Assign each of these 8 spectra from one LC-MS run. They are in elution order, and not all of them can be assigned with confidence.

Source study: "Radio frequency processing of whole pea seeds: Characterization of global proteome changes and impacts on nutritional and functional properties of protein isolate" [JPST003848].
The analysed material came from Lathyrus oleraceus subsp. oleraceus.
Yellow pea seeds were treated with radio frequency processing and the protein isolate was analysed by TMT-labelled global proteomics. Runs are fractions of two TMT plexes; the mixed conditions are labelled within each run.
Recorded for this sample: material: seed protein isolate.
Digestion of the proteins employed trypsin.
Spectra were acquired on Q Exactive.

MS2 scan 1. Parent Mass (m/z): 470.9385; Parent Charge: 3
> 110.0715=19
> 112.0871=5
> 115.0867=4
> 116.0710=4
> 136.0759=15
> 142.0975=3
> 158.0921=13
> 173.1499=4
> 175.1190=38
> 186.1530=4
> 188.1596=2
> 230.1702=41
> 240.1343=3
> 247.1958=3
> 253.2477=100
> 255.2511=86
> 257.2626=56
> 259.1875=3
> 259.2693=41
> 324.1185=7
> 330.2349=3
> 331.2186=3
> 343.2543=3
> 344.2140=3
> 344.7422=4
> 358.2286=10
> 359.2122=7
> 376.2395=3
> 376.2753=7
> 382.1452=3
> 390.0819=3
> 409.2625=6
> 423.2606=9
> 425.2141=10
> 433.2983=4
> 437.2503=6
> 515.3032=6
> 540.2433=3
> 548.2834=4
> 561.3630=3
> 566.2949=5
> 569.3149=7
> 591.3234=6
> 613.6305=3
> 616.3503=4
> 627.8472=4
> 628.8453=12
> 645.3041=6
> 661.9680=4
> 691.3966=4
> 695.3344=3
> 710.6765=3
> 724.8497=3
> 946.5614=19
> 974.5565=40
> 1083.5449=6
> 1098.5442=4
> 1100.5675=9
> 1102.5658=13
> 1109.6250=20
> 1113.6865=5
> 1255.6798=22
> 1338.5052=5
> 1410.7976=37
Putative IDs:
1. [TMT6plex]-EK[TMT6plex]EEYVR [confident]
Precursor error: +1.2 ppm
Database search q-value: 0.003
Precursor neutral mass: 1409.794 Da
Explained peaks:
* 112.0871 = Imm-R-NH3
* 136.0759 = Imm-Y
* 158.0921 = y(1)-NH3
* 175.1190 = y(1)
* 230.1702 = whole tag
* 331.2186 = a(1)
* 359.2122 = b(1)
* 423.2606 = b(3)(2+)
* 437.2503 = y(3)
* 548.2834 = y(4)-H2O
* 566.2949 = y(4)
* 569.3149 = b(5)(2+)
* 695.3344 = y(5)
* 946.5614 = a(4)
* 974.5565 = b(4)
* 1410.7976 = parent

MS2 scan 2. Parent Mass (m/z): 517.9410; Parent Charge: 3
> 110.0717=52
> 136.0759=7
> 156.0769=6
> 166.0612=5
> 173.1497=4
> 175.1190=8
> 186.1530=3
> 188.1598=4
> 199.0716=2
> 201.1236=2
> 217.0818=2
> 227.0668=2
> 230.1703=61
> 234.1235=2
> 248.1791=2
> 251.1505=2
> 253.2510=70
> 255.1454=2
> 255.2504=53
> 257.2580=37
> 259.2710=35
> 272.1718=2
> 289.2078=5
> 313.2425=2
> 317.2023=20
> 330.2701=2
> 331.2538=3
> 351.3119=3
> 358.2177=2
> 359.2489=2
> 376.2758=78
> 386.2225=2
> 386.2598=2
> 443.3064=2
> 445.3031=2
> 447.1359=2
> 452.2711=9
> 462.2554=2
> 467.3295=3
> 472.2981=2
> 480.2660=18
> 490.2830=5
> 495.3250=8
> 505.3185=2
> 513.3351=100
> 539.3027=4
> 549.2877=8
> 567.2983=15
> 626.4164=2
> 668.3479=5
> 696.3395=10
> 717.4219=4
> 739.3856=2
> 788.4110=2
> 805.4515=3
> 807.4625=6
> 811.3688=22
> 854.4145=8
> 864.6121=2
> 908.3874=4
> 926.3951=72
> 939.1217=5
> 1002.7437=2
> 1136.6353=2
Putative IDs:
1. [TMT6plex]-SYSEDDIHK[TMT6plex] [confident]
Precursor error: +1.9 ppm
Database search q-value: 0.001
Precursor neutral mass: 1550.801 Da
Explained peaks:
* 110.0717 = Imm-H
* 136.0759 = Imm-Y
* 199.0716 = internal SE-H2O
* 217.0818 = internal SE
* 230.1703 = whole tag
* 251.1505 = internal IH
* 289.2078 = a(1)
* 317.2023 = b(1)
* 359.2489 = y(1)-NH3
* 376.2758 = y(1)
* 447.1359 = internal SEDD
* 452.2711 = a(2)
* 462.2554 = b(2)-H2O
* 480.2660 = b(2)
* 495.3250 = y(2)-H2O
* 513.3351 = y(2)
* 539.3027 = a(3)
* 549.2877 = b(3)-H2O
* 567.2983 = b(3)
* 626.4164 = y(3)
* 668.3479 = a(4)
* 696.3395 = b(4)
* 811.3688 = b(5)
* 908.3874 = b(6)-H2O
* 926.3951 = b(6)

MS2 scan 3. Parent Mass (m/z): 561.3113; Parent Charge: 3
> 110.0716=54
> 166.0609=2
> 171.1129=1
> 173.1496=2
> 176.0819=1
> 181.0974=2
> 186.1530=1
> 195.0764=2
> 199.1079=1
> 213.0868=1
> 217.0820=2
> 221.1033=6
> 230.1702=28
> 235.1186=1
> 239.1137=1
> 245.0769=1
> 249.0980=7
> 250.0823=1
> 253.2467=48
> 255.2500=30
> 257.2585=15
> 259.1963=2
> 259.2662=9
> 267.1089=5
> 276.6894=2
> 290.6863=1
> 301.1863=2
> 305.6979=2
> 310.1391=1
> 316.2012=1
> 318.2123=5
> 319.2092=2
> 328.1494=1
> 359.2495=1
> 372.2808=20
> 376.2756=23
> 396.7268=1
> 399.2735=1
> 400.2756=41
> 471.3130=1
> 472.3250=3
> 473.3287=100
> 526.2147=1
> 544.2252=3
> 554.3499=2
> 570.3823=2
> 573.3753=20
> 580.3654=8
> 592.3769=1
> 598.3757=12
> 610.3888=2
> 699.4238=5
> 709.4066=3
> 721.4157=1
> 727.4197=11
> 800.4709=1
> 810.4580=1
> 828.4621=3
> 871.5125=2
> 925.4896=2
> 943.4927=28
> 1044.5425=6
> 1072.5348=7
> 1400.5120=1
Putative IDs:
1. [TMT6plex]-GLPTETDEHPK[TMT6plex] [confident]
Precursor error: +1.9 ppm
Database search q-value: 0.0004
Precursor neutral mass: 1680.912 Da
Explained peaks:
* 110.0716 = Imm-H
* 171.1129 = internal PT-CO
* 181.0974 = internal PT-H2O
* 199.1079 = internal PT
* 217.0820 = internal TD
* 230.1702 = whole tag
* 235.1186 = internal HP
* 239.1137 = internal EH-CO
* 245.0769 = internal DE
* 249.0980 = internal EH-H2O
* 259.1963 = a(1)
* 267.1089 = internal EH
* 305.6979 = y(3)(2+)
* 310.1391 = internal PTE-H2O
* 328.1494 = internal PTE
* 359.2495 = y(1)-NH3
* 372.2808 = a(2)
* 376.2756 = y(1)
* 400.2756 = b(2)
* 473.3287 = y(2)
* 544.2252 = internal PTETD
* 570.3823 = a(4)
* 580.3654 = b(4)-H2O
* 592.3769 = y(3)-H2O
* 598.3757 = b(4)
* 610.3888 = y(3)
* 699.4238 = a(5)
* 709.4066 = b(5)-H2O
* 721.4157 = y(4)-H2O
* 727.4197 = b(5)
* 800.4709 = a(6)
* 810.4580 = b(6)-H2O
* 828.4621 = b(6)
* 925.4896 = b(7)-H2O
* 943.4927 = b(7)
* 1044.5425 = a(8)
* 1072.5348 = b(8)

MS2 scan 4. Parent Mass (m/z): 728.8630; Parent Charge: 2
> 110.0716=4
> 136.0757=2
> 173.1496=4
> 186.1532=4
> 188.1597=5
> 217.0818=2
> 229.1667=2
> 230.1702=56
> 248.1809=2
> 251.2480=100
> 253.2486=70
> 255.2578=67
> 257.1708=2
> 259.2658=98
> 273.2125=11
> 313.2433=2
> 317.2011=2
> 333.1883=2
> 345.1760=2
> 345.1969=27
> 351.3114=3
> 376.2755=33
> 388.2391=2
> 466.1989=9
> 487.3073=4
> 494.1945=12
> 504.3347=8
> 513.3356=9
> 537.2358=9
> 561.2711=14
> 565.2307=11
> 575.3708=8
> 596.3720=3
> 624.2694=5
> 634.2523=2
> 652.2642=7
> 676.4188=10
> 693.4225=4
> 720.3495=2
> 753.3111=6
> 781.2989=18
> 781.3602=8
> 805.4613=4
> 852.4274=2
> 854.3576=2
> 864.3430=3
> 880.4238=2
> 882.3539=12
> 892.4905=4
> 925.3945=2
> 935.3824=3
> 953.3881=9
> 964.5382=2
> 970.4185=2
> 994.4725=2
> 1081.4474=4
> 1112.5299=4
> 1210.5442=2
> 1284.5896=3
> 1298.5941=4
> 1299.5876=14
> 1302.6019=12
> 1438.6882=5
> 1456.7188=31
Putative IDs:
1. [+229.1629]-DC[+45.9877]ASETAQK[+229.1629] [fairly confident]
Precursor neutral mass: 1455.711 Da
Explained peaks:
* 230.1702 = whole tag
* 317.2011 = a(1)
* 345.1969 = b(1)
* 376.2755 = y(1)
* 466.1989 = a(2)
* 487.3073 = y(2)-NH3
* 494.1945 = b(2)
* 504.3347 = y(2)
* 537.2358 = a(3)
* 565.2307 = b(3)
* 575.3708 = y(3)
* 624.2694 = a(4)
* 634.2523 = b(4)-H2O
* 652.2642 = b(4)
* 676.4188 = y(4)
* 720.3495 = parent-NH3(2+)
* 753.3111 = a(5)
* 781.2989 = b(5)
* 805.4613 = y(5)
* 854.3576 = a(6)
* 864.3430 = b(6)-H2O
* 882.3539 = b(6)
* 892.4905 = y(6)
* 925.3945 = a(7)
* 935.3824 = b(7)-H2O
* 953.3881 = b(7)
* 1081.4474 = b(8)
* 1112.5299 = y(8)
* 1456.7188 = parent
Another precursor seems to contribute: [TMT6plex]-DTDYGVGGGTTGDPM[Oxidation]HK[TMT6plex] (3+), giving y(2) 513.3356, b(3) 561.2711, b(5) 781.3602, b(6) 880.4238, b(8) 994.4725

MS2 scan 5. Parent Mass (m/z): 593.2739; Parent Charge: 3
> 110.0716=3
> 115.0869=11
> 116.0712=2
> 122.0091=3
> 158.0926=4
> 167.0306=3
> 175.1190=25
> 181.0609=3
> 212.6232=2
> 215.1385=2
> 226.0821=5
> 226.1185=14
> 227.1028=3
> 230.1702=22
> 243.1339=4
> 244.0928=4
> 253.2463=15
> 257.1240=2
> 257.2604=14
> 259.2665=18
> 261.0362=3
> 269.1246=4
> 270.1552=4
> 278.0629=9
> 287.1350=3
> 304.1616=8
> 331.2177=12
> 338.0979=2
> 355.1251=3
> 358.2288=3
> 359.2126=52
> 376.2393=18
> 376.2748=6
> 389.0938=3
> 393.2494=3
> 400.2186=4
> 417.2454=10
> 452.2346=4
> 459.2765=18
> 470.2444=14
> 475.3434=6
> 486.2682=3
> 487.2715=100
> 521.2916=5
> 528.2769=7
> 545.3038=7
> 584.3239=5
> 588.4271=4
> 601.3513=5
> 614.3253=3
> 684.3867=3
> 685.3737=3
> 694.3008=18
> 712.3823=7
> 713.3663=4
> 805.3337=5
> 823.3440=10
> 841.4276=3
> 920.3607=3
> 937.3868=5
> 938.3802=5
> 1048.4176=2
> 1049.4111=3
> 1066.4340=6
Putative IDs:
1. [+229.1629]-EQPEQNEC[+45.9877]QLER [fairly confident]
Precursor neutral mass: 1776.800 Da
Explained peaks:
* 158.0926 = y(1)-NH3
* 175.1190 = y(1)
* 215.1385 = internal LE-CO
* 226.0821 = internal NE-H2O
* 226.1185 = internal QP
* 227.1028 = internal PE
* 230.1702 = whole tag
* 243.1339 = internal LE
* 244.0928 = internal NE
* 278.0629 = internal C[+45.9877]Q
* 287.1350 = y(2)-NH3
* 304.1616 = y(2)
* 331.2177 = a(1)
* 359.2126 = b(1)
* 400.2186 = y(3)-NH3
* 417.2454 = y(3)
* 459.2765 = a(2)
* 470.2444 = b(2)-NH3
* 487.2715 = b(2)
* 528.2769 = y(4)-NH3
* 545.3038 = y(4)
* 584.3239 = b(3)
* 685.3737 = a(4)
* 694.3008 = y(5)
* 713.3663 = b(4)
* 805.3337 = y(6)-H2O
* 823.3440 = y(6)
* 841.4276 = b(5)
* 920.3607 = y(7)-NH3
* 937.3868 = y(7)
* 1048.4176 = y(8)-NH3

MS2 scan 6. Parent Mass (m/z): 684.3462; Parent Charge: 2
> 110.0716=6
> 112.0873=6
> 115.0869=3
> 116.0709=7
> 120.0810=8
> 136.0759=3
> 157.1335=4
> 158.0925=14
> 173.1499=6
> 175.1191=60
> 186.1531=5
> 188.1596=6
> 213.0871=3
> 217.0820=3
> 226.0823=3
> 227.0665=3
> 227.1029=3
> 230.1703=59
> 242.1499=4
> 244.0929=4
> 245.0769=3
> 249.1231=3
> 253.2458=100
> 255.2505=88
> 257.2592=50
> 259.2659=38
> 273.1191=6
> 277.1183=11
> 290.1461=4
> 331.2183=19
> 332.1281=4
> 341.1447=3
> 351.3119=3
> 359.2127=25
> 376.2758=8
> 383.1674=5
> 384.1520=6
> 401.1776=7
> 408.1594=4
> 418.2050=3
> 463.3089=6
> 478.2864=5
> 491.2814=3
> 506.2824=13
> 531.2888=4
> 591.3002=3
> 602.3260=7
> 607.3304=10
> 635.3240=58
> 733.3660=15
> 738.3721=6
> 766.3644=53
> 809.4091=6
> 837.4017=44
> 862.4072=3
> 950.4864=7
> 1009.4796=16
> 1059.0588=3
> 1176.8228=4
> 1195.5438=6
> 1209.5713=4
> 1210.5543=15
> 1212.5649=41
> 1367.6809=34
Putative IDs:
1. [TMT6plex]-EFEMALQDR [confident]
Precursor error: +1.8 ppm
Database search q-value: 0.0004
Precursor neutral mass: 1366.678 Da
Explained peaks:
* 112.0873 = Imm-R-NH3
* 120.0810 = Imm-F
* 158.0925 = y(1)-NH3
* 175.1191 = y(1)
* 230.1703 = whole tag
* 273.1191 = y(2)-NH3
* 290.1461 = y(2)
* 331.2183 = a(1)
* 332.1281 = internal EMA
* 359.2127 = b(1)
* 401.1776 = y(3)-NH3
* 408.1594 = internal FEM
* 418.2050 = y(3)
* 478.2864 = a(2)
* 506.2824 = b(2)
* 531.2888 = y(4)
* 602.3260 = y(5)
* 607.3304 = a(3)
* 635.3240 = b(3)
* 733.3660 = y(6)
* 738.3721 = a(4)
* 766.3644 = b(4)
* 809.4091 = a(5)
* 837.4017 = b(5)
* 862.4072 = y(7)
* 950.4864 = b(6)
* 1009.4796 = y(8)
* 1367.6809 = parent

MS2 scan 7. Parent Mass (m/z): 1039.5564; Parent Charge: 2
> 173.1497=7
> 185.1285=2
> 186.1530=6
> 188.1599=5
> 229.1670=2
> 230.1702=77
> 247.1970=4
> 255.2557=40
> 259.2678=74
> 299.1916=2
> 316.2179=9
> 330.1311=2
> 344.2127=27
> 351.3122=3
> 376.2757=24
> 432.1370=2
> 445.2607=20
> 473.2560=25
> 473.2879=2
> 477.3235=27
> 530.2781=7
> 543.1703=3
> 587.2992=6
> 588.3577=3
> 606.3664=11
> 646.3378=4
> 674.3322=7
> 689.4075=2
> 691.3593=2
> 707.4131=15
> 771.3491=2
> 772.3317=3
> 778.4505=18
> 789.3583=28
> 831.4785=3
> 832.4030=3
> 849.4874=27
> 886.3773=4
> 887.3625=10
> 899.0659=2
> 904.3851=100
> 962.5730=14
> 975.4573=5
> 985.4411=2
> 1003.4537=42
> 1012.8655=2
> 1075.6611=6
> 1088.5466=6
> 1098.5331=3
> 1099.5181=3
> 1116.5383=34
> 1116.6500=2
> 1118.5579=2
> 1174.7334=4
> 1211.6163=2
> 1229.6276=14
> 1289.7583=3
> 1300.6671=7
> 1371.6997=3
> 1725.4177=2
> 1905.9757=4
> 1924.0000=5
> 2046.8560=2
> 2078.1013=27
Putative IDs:
1. [TMT6plex]-NEGGSDDVIIAATETK[TMT6plex] [confident]
Precursor error: +1.8 ppm
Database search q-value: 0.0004
Precursor neutral mass: 2077.098 Da
Explained peaks:
* 185.1285 = internal IA
* 230.1702 = whole tag
* 316.2179 = a(1)
* 330.1311 = internal DDV
* 344.2127 = b(1)
* 376.2757 = y(1)
* 445.2607 = a(2)
* 473.2560 = b(2)
* 477.3235 = y(2)
* 530.2781 = b(3)
* 587.2992 = b(4)
* 588.3577 = y(3)-H2O
* 606.3664 = y(3)
* 646.3378 = a(5)
* 674.3322 = b(5)
* 689.4075 = y(4)-H2O
* 707.4131 = y(4)
* 771.3491 = b(6)-H2O
* 772.3317 = b(6)-NH3
* 778.4505 = y(5)
* 789.3583 = b(6)
* 831.4785 = y(6)-H2O
* 849.4874 = y(6)
* 886.3773 = b(7)-H2O
* 887.3625 = b(7)-NH3
* 904.3851 = b(7)
* 962.5730 = y(7)
* 975.4573 = a(8)
* 985.4411 = b(8)-H2O
* 1003.4537 = b(8)
* 1075.6611 = y(8)
* 1088.5466 = a(9)
* 1098.5331 = b(9)-H2O
* 1099.5181 = b(9)-NH3
* 1116.5383 = b(9)
* 1174.7334 = y(9)
* 1211.6163 = b(10)-H2O
* 1229.6276 = b(10)
* 1289.7583 = y(10)
* 1300.6671 = b(11)
* 1371.6997 = b(12)
* 2078.1013 = parent

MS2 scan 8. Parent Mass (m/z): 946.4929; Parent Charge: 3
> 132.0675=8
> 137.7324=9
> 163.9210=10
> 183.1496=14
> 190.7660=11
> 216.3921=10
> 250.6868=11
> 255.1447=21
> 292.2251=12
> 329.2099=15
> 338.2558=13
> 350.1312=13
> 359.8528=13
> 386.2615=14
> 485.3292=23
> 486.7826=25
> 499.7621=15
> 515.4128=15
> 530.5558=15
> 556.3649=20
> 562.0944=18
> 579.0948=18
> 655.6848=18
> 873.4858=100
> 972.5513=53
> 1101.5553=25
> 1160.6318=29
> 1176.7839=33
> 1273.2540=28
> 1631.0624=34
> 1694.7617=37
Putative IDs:
1. [+229.1629]-GVVATTDVVEAC[+45.9877]TGVNIAVMVGGFPR [tentative]
Precursor neutral mass: 2836.457 Da
Explained peaks:
* 255.1447 = y(2)-NH3
* 386.2615 = b(2)
* 485.3292 = b(3)
* 556.3649 = b(4)
* 873.4858 = b(7)
* 972.5513 = b(8)
* 1160.6318 = y(11)